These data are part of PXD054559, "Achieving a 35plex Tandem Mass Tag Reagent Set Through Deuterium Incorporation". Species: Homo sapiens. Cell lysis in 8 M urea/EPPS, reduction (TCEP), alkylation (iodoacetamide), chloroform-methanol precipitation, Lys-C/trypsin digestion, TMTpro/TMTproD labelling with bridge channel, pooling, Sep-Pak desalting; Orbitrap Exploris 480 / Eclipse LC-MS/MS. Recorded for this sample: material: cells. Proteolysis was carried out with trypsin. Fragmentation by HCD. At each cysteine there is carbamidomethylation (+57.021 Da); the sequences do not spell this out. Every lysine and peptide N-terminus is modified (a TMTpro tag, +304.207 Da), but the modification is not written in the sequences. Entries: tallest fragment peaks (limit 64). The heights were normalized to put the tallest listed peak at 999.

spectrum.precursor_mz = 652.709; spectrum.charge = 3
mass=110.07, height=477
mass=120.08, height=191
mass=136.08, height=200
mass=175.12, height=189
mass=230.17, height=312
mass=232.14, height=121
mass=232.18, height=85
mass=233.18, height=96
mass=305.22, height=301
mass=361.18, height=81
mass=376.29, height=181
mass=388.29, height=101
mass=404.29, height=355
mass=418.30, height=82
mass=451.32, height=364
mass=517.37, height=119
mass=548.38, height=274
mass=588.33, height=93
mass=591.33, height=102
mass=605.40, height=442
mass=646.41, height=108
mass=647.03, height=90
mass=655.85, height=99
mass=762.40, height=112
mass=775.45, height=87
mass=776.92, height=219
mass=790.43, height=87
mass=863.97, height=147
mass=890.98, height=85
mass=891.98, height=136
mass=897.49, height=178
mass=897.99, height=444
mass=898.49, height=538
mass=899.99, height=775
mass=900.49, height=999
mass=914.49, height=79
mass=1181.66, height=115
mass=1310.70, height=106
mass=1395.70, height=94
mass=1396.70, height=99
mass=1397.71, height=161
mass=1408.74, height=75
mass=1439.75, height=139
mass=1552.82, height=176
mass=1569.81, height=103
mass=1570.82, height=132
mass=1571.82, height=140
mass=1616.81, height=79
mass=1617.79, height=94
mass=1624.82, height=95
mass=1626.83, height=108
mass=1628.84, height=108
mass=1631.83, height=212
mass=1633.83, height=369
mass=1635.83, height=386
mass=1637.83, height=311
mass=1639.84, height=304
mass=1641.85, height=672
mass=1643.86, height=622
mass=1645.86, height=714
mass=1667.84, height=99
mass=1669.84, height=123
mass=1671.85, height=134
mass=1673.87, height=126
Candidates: no reliable match